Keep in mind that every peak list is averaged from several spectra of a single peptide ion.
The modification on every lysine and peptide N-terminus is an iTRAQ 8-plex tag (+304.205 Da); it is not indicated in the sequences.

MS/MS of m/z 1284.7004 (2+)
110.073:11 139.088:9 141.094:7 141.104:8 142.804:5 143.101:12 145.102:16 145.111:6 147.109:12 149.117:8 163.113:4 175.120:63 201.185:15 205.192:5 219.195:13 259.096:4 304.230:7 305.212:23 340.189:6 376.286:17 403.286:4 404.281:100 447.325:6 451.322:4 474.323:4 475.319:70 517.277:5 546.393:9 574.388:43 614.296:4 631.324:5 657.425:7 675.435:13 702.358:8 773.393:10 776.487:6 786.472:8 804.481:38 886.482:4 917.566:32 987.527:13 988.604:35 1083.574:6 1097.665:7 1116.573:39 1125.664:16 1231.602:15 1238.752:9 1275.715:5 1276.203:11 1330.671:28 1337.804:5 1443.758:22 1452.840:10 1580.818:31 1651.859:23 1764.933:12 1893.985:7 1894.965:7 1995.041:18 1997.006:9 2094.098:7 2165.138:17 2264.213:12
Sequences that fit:
1. VAVTELAHIVDETLAANNLDR - 99%
Chemical formula: C104[13C]7H186N31[15N]O37
Monoisotopic mass: 2567.3862 Da
Matched intensity: 82%
Source protein: Beta-ketoacyl-[acyl-carrier-protein] synthase III (fabH, P0A6R0)
Position in protein: 215-235
Taxon: Escherichia coli
Order not fixed by the main ion series: N18-D20
Peak labels: imm H (110.073), y1 (175.120), tag ion (305.212), a1 (376.286), b1 (404.281), a2 (447.325), b2 (475.319), y4 (517.277), a3 (546.393), b3 (574.388), y5-NH3 (614.296), y5 (631.324), b4-H2O (657.425), b4 (675.435), y6 (702.358), y7 (773.393), a5 (776.487), b5-H2O (786.472), b5 (804.481), y8 (886.482), b6 (917.566), y9 (987.527), b7 (988.604), a8 (1097.665), y10 (1116.573), b8 (1125.664), y11 (1231.602), b9 (1238.752), precursor-H2O²⁺ (1275.715), precursor-NH3²⁺ (1276.203), y12 (1330.671), b10 (1337.804), y13 (1443.758), b11 (1452.840), y14 (1580.818), y15 (1651.859), y16 (1764.933), y17 (1893.985), y17 isotope (1894.965), y18 (1995.041), y19 (2094.098), y20 (2165.138)

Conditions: Sample species: Escherichia coli. MS2 fragmentation method: HCD.